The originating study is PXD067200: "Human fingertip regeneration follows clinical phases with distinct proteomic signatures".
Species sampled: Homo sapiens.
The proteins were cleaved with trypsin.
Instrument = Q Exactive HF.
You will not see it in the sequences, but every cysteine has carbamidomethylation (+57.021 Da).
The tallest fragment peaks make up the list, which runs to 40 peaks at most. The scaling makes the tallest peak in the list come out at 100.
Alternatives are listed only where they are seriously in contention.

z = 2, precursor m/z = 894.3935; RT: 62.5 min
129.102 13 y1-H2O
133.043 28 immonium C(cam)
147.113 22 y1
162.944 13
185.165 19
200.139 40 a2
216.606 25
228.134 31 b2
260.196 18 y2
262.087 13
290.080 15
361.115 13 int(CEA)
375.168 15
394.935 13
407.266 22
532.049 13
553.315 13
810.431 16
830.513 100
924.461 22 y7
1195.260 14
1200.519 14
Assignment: NLCEAM(ox)ENFM(ox)QQLK (prob. 90%)
Mods: oxidation on M6 and oxidation on M10
Monoisotopic mass: 1786.7688 Da
Matched intensity: 38%
Backbone bonds with an ion: 4 of 13
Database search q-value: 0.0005
Taxon: Homo sapiens
Precursor neutral mass: 1786.772 Da
Order taken from the database: N1-L2, C3-E7, N8-Q12